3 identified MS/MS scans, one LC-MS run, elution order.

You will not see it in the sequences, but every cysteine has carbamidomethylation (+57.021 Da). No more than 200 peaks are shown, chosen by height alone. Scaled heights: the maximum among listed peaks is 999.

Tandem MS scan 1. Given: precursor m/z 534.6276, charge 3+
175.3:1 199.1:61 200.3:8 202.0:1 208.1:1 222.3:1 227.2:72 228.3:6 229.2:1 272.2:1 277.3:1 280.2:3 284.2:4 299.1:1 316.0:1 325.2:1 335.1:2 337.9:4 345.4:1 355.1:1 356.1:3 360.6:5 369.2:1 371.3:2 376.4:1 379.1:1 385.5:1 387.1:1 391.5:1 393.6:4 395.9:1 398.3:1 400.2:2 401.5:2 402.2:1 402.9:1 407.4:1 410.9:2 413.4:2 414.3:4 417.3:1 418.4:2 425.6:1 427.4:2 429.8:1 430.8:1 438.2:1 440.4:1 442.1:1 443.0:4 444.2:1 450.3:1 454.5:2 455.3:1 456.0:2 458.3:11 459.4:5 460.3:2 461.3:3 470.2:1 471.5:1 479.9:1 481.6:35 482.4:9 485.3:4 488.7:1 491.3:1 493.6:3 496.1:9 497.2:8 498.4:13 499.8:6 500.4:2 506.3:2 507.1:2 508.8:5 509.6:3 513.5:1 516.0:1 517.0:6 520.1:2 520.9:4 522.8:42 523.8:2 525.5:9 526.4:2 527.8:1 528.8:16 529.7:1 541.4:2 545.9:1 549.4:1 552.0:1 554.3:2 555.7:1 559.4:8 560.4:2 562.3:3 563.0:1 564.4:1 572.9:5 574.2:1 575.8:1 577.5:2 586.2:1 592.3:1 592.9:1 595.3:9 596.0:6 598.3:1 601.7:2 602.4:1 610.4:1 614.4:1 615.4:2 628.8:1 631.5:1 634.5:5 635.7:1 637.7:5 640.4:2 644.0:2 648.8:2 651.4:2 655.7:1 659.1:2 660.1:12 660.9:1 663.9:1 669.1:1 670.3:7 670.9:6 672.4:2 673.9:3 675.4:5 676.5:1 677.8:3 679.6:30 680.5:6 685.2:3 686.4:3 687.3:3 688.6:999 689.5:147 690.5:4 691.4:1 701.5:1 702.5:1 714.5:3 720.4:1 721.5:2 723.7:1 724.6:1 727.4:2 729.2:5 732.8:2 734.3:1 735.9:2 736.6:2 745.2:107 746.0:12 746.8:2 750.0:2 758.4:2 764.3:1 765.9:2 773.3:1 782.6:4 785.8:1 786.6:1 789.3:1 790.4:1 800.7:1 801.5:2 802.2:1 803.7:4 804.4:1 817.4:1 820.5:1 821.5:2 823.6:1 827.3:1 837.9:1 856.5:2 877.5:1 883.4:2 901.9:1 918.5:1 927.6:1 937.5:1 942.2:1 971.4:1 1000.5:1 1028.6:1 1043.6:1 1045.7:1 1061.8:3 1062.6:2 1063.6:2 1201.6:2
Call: ILGEKPGSTCTGLIR
Reliability: high, 90%
Matched peaks:
y13²⁺ 688.6
y14²⁺ 745.2
b2 227.2
a2 199.1
y13-H2O²⁺ 679.6

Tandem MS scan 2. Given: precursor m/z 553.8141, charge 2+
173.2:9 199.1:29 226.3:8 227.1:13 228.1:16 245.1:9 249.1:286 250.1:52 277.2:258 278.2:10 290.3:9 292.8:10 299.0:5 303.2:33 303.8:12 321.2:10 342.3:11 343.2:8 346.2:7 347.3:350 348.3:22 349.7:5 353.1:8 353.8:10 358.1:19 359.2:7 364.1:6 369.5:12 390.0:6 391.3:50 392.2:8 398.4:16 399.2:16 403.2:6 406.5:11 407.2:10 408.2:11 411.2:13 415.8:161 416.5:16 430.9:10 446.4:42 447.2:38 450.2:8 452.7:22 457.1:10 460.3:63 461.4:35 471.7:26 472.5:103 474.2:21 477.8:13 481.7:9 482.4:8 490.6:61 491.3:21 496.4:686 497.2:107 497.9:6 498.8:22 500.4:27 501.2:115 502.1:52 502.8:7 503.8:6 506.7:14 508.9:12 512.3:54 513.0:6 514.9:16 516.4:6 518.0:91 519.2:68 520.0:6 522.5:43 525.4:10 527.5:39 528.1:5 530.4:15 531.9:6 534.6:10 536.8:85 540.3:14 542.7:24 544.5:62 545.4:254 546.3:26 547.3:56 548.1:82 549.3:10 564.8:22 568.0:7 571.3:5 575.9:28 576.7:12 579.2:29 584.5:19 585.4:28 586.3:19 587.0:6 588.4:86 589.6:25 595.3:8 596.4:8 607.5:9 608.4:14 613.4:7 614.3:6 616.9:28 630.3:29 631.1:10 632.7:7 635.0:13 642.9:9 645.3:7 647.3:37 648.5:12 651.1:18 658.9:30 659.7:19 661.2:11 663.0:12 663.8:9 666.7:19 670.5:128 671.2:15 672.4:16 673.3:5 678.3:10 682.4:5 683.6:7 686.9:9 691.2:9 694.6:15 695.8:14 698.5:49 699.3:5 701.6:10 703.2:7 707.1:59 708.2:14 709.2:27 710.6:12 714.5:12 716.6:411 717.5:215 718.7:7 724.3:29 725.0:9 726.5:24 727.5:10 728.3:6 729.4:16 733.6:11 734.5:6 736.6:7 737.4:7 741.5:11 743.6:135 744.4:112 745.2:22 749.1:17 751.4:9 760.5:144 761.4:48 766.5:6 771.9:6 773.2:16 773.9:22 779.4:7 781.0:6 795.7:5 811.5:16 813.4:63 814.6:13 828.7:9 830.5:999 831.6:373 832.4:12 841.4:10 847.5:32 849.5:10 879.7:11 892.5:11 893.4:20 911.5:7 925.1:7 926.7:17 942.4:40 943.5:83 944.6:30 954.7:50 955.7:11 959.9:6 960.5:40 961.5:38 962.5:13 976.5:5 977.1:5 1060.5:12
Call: YLNQQISIK
Reliability: very high, 99%
Protein: Protein translocase subunit SecD (secD, A0ABT5UKU2)
Matched peaks:
y7 830.5
y6 716.6
y7+i 831.6
y3 347.3
a2 249.1
b2 277.2
y6+i 717.5
y7²⁺ 415.8
b6 760.5
b4-H2O 501.2
y8²⁺ 472.5
y5 588.4
y8 or b8-NH3 943.5
y4 460.3
b4-H2O+i 502.1
b3 391.3
y6-H2O 698.5
b6+i 761.4
b8 960.5
b5 647.3
b7 847.5
b5-NH3 630.3
y5+i 589.6
a4 491.3
b3+i 392.2

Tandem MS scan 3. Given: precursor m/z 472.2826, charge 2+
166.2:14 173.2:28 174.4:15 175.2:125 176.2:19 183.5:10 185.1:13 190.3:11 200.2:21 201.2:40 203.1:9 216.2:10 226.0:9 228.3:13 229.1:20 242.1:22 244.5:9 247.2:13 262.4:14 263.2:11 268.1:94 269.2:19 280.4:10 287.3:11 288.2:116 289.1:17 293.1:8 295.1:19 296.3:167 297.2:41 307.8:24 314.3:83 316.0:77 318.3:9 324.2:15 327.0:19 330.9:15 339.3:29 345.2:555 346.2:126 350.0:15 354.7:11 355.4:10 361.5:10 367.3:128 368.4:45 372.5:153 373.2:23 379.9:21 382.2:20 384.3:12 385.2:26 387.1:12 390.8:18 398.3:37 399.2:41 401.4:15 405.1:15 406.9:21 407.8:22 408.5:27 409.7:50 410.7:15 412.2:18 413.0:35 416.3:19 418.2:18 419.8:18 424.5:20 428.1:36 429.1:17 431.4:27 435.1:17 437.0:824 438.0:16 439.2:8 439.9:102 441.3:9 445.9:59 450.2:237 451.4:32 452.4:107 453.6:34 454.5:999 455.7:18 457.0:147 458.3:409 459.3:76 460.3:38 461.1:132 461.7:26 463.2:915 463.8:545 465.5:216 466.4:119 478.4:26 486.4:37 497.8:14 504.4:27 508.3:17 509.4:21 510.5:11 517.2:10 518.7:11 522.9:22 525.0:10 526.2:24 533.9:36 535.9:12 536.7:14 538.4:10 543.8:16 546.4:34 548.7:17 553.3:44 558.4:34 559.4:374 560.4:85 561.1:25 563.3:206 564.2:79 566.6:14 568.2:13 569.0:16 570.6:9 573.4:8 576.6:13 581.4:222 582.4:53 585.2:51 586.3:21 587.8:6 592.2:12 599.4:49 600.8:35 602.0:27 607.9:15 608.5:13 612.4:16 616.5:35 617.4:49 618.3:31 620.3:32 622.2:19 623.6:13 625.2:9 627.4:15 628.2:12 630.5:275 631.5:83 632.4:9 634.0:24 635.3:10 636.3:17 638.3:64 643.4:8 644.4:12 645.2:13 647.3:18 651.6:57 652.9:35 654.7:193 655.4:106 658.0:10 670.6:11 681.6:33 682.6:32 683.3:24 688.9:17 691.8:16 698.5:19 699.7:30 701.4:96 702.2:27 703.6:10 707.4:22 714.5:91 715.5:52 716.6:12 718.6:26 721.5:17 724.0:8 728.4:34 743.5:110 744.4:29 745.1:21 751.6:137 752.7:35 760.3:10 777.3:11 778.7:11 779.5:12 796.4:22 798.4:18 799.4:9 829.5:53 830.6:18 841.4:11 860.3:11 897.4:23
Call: EAIATLGLR
Reliability: very high, 99%
Matched peaks:
precursor-H2O²⁺ 463.2
y3 345.2
y4 458.3
y5 559.4
y6 630.5
b6-H2O 581.4
b3-H2O 296.3
y7²⁺ 372.5
b4-H2O 367.3
y1 175.2
y2 288.2
y7 743.5
y5+i 560.4
y6+i 631.5
b3 314.3
y4+i 459.3
b6-H2O+i 582.4
b6 599.4
b4-H2O+i 368.4
y7+i 744.4
a2 173.2
b4 385.2

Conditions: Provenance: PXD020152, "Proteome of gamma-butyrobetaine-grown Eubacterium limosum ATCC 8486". The sample was sourced from Eubacterium limosum. The digest was prepared with trypsin. The measurements were made on Orbitrap Fusion. Fragment m/z values are accurate only to about 0.5.